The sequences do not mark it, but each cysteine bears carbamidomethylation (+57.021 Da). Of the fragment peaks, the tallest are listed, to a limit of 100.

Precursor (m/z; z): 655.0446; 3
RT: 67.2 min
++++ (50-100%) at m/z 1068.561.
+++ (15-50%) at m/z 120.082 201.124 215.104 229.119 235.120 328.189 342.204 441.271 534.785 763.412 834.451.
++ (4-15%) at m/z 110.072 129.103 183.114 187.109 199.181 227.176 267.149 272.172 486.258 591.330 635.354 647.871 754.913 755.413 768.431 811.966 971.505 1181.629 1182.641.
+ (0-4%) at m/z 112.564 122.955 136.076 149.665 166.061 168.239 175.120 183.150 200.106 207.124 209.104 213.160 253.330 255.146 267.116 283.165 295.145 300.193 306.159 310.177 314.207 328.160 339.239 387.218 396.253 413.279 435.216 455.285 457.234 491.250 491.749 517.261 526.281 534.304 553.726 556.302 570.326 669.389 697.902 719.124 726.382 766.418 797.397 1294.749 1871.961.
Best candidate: LDLLDVLLPHAQTYVPR [firm]
Elemental formula: C91H147N23O25
Theoretical neutral mass: 1962.0938 Da
Share of listed intensity explained: 75%
Bond coverage: 13 of 16
Organism: Homo sapiens
Precursor neutral mass: 1962.112 Da
Order not fixed by the main ion series: L1-D2, D5-V6, Y14-V15
Annotation: 175.120 is y(1), 272.172 is y(2), 534.304 is y(4), 635.354 is y(5), 763.412 is y(6), 834.451 is y(7), 971.505 is y(8), 486.258 is y(8)++, 1068.561 is y(9), 534.785 is y(9)++, 591.330 is y(10)++, 1294.749 is y(11), 647.871 is y(11)++, 754.913 is y(13)++, 229.119 is b(2), 342.204 is b(3), 455.285 is b(4), 669.389 is b(6), 255.146 is y(2)-NH3, 201.124 is a(2), 314.207 is a(3), 187.109 is int DV-CO, 199.181 is int LL-CO, 207.124 is int PH-CO, 209.104 is int HA, 213.160 is int VL, 215.104 is int DV, 227.176 is int LL, 235.120 is int PH, 306.159 is int PHA, 328.189 is int LDV, 441.271 is int LLDV, 457.234 is int DLLD, 110.072 is H immonium, 136.076 is Y immonium, 755.413 is y(13)++ isotope

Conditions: Species: Homo sapiens. Fragmented using HCD.